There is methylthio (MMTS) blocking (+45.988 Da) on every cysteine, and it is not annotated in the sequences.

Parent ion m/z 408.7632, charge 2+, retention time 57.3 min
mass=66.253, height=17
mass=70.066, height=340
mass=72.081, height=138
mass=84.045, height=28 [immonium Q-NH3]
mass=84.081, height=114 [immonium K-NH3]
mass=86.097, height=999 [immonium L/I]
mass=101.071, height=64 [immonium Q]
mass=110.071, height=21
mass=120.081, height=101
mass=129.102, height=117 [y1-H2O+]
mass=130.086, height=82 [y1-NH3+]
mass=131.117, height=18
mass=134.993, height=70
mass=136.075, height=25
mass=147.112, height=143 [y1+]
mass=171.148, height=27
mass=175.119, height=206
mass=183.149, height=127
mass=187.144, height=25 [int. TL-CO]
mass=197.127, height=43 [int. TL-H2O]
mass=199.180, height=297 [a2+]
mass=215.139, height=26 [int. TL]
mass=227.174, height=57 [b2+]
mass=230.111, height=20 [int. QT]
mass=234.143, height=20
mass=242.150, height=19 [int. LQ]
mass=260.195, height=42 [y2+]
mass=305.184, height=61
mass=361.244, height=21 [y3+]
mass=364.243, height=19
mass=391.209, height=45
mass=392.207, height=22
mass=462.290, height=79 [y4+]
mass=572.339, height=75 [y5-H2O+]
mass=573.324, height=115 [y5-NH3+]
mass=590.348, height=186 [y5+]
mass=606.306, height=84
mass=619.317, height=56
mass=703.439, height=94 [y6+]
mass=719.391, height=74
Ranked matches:
#1 LLQTTLK (0.95)
#2 ILQTTIK (0.05)
The sequence fits with Ile and with Leu.
Modified residues: none; Calculated mass: 815.5117 Da; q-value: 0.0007

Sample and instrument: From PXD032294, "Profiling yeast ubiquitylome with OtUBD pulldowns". organism=Saccharomyces cerevisiae. Experimental condition: material: whole cell lysate, affinity pulldown eluate; medium: YPD; time: mid-exponential phase. Protease for the digest: trypsin. Data were collected on Q Exactive.